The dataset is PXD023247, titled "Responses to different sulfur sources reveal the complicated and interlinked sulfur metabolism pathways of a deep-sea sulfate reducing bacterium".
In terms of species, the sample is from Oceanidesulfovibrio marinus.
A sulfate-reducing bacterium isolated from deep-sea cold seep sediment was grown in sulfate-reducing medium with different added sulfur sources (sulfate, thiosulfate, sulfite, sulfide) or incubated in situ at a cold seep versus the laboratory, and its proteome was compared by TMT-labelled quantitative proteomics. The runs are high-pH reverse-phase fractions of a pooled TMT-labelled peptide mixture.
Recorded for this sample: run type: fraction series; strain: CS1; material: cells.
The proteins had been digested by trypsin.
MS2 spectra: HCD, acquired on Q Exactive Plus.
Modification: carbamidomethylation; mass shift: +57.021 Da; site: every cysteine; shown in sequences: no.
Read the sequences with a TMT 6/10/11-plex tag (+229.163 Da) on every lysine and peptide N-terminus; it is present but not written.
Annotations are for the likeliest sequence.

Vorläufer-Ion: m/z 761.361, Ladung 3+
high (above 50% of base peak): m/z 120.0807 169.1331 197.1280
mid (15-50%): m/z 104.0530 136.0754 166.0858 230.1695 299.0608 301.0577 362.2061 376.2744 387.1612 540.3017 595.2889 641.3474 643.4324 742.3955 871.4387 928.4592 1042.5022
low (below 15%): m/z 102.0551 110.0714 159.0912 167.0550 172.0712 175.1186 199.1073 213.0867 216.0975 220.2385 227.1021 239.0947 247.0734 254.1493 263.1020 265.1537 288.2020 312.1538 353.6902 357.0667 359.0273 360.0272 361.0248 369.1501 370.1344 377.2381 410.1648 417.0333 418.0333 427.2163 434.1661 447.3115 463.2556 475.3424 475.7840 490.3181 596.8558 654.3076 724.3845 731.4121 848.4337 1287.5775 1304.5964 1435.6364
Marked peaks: 102.0551 imm E | 104.0530 imm M | 120.0807 imm F | 136.0754 imm Y | 166.0858 y1 | 230.1695 cleaved tag | 265.1537 y2 | 362.2061 y3 | 377.2381 b1 | 387.1612 int(GNNT) | 434.1661 int(GNFD) | 463.2556 y4 | 540.3017 b2 | 641.3474 b3 | 724.3845 b4-H2O | 742.3955 b4 | 871.4387 b5 | 928.4592 b6 | 1042.5022 b7 | 1287.5775 b9-NH3 | 1304.5964 b9 | 1435.6364 b10
Proposed sequence: FYTTEGNFDMVGNNTPVF (near certain, 99%)
Modified residues: only the fixed ones
Formula: C101[13C]4H149N22[15N]O32S
Theoretical neutral mass: 2281.0564 Da
Stretches of unproven order: F8-D9, V11-N14